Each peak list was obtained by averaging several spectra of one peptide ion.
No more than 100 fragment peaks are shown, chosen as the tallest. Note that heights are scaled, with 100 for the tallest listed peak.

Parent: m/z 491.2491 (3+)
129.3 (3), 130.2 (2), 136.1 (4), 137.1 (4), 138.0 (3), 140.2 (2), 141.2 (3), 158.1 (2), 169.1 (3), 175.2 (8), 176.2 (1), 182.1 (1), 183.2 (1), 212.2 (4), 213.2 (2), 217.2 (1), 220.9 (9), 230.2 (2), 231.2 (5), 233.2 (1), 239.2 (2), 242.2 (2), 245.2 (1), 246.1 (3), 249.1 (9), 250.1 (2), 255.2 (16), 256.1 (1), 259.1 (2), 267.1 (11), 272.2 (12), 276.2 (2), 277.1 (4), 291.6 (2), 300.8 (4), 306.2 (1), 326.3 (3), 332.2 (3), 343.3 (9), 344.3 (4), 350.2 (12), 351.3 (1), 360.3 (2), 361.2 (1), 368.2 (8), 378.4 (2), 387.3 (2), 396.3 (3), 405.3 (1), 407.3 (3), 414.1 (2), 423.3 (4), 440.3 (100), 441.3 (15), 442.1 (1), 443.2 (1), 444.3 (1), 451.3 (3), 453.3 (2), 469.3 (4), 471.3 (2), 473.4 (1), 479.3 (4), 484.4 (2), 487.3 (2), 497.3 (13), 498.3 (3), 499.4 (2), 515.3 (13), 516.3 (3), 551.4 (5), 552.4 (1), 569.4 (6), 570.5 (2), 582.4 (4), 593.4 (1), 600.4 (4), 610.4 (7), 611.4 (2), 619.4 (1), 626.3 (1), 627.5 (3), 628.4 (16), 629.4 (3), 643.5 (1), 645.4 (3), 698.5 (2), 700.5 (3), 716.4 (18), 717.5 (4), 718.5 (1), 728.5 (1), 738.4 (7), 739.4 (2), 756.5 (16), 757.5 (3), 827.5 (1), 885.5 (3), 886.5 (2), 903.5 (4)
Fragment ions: [(175.2, "y1 +R"), (272.2, "y2 +P"), (343.3, "y3 +A"), (440.3, "y4 +P"), (220.9, "y4^2"), (569.4, "y5 +E"), (716.4, "y6 +F"), (267.1, "b2 +EH"), (368.2, "b3 +T"), (515.3, "b4 +F"), (628.4, "b5 +I"), (756.5, "b6 +Q"), (903.5, "b7 +F"), (255.2, "y2-17"), (551.4, "y5-18"), (497.3, "b4-18"), (610.4, "b5-18"), (738.4, "b6-18"), (885.5, "b7-18"), (239.2, "a2"), (249.1, "b2-18 or b4-18^2"), (441.3, "y4 13C"), (498.3, "b4-18 13C"), (516.3, "b4 13C"), (552.4, "y5-18 13C"), (570.5, "y5 13C"), (611.4, "b5-18 13C"), (629.4, "b5 13C"), (717.5, "y6 13C"), (757.5, "b6 13C"), (886.5, "b7-18 13C")]
Assignment: EHTFIQFEPAPR (prob. 99%)
Elemental formula: C68H98N18O19
Backbone bonds with an ion: 10 of 11

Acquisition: Sample species: Zea mays. Fragmentation: HCD. Low-resolution MS/MS; allow 0.5 m/z on fragment masses.